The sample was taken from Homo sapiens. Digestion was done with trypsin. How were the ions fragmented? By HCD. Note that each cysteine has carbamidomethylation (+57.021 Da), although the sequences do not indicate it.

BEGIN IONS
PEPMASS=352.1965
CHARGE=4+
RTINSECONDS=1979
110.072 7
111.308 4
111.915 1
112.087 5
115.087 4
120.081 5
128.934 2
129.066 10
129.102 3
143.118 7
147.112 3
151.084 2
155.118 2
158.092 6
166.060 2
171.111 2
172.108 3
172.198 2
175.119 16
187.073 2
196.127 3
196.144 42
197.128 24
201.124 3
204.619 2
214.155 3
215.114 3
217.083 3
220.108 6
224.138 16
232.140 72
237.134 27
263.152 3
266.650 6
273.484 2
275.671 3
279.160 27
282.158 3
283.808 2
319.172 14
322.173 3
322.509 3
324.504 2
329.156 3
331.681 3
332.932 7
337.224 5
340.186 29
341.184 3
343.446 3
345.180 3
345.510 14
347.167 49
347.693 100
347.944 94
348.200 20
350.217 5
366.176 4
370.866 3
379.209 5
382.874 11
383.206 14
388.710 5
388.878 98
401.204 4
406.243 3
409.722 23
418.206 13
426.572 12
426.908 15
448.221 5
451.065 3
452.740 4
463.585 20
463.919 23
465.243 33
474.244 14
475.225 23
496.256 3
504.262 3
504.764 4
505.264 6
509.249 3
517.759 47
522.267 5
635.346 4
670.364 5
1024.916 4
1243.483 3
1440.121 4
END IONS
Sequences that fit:
1. QLLSERFGRGSR (99%)
Modified residues: none
Chemical formula: C59H100N22O18
Backbone bonds with an ion: 8 of 11
Protein match: Arfaptin-2 (ARFIP2, P53365)
Position in protein: 109-120
Protein's organism: Homo sapiens
Precursor neutral mass: 1404.757 Da
Order not fixed by the main ion series: L3-S4, G8-R9, G10-S11
Annotation: 112.09 -> immonium R-NH3 | 120.08 -> immonium F | 151.08 -> y3-H2O++ | 158.09 -> y1-NH3 | 175.12 -> y1 | 201.12 -> internal LS | 214.16 -> a2 | 217.08 -> internal SE | 224.14 -> b2-H2O | 266.65 -> y5++ | 279.16 -> y7+++ | 319.17 -> y3 | 322.17 -> y8+++ | 337.22 -> b3-H2O | 340.19 -> y6++ | 347.69 -> precursor-H2O++++ | 347.94 -> precursor-H2O++++ isotope | 388.88 -> y10+++ | 409.72 -> y7-NH3++ | 426.57 -> y11+++ | 426.91 -> y11+++ isotope | 474.24 -> y8-NH3++ | 517.76 -> y9-NH3++